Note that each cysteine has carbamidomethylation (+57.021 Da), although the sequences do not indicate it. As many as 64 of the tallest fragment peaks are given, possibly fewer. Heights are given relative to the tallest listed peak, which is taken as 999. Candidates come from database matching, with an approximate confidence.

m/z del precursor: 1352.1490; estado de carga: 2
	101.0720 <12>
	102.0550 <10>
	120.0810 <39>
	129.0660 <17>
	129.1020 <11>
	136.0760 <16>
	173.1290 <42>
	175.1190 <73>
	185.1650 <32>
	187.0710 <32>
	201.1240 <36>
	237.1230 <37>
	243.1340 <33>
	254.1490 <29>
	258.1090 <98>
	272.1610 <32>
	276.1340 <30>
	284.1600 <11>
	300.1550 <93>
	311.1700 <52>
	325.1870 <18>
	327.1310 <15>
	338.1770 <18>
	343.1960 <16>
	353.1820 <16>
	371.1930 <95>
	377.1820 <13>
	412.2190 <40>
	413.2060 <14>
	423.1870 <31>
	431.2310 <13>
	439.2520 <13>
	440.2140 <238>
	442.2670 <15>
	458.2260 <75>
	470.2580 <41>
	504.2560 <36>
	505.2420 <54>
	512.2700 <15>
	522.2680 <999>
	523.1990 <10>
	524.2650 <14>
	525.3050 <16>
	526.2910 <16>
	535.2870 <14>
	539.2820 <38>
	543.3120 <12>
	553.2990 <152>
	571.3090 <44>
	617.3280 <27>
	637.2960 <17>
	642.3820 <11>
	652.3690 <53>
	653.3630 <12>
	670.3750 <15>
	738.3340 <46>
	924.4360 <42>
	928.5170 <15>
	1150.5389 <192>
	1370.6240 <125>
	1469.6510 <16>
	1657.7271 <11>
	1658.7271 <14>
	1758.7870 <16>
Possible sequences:
- SIAGELVFQTGMVGYPESVTDPSYR (prob. 0.99)
Modified residues: none; Formula: C120H183N29O40S; Theoretical neutral mass: 2702.2898 Da; Mass error: -2.3 ppm; Bonds covered: 14 of 24; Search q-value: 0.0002; Precursor neutral mass: 2702.283 Da; Order not fixed by the main ion series: S1-I2, G4-E5, F8-Q9, T10-V13, G14-Y15, P16-E17, S18-V19, P22-S23
Peaks accounted for:
175.1190 y1
338.1770 y2
522.2680 y4
637.2960 y5
738.3340 y6
924.4360 y8
1150.5389 y10
1370.6240 y12
1758.7870 y16
201.1240 b2
272.1610 b3
458.2260 b5
571.3090 b6
670.3750 b7
504.2560 y4-H2O
505.2420 y4-NH3
254.1490 b3-H2O
311.1700 b4-H2O
440.2140 b5-H2O
553.2990 b6-H2O
652.3690 b7-H2O
173.1290 a2
543.3120 a6
642.3820 a7
129.0660 AG internal
187.0710 GE internal
243.1340 EL internal
258.1090 AGE internal
276.1340 FQ internal
300.1550 GEL internal
371.1930 IAGE internal
377.1820 FQT internal
413.2060 PESV internal
101.0720 immonium Q
102.0550 immonium E
120.0810 immonium F
136.0760 immonium Y

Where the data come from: Sample from Neurospora crassa. Sample details: strain: FGSC 2489; genotype: wild type; medium: Vogel's salts, pre-grown on 2% sucrose; treatment: D-galacturonic acid + L-rhamnose; dose: 1 mM each; time: 2 minute. Proteolysis: trypsin. The mass spectrometer used for acquisition was Q Exactive.